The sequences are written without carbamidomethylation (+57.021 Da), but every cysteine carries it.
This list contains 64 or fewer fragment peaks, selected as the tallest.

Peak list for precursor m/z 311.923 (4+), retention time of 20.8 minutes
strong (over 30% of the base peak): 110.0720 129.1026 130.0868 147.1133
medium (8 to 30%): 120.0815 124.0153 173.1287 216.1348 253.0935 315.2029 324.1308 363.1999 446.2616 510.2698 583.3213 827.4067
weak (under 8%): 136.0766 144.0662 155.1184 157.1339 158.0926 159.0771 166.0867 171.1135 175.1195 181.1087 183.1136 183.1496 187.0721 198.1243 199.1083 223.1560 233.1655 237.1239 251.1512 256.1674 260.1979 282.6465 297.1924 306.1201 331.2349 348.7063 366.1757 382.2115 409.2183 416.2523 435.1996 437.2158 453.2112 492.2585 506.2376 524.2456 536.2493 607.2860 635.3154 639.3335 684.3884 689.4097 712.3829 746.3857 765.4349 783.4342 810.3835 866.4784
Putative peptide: SKVM[+15.9949]SLHDAIK [0.99]
Modifications: oxidation on M4
Formula: C53H93N15O17S
Monoisotopic mass: 1243.6595 Da
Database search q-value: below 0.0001
Annotation: 147.11: y1 +K, 260.20: y2 +I, 331.23: y3 +A, 446.26: y4 +D, 583.32: y5 +H, 348.71: y6^2 +L, 783.43: y7 +S, 216.13: b2 +SK, 315.20: b3 +V, 129.10: y1-H2O, 130.09: y1-NH3, 866.48: y8-CH4SO, 198.12: b2-H2O, 199.11: b2-NH3, 297.19: b3-H2O, 324.13: internal HDA, 366.18: internal LHD, 437.22: internal LHDA, 453.21: internal SLHD, 110.07: Imm-H

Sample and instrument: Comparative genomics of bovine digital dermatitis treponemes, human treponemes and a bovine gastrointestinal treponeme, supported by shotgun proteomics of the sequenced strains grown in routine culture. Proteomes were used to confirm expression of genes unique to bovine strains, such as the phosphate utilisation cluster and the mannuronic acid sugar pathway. The enzyme used for digestion was trypsin. These spectra were measured on Q Exactive.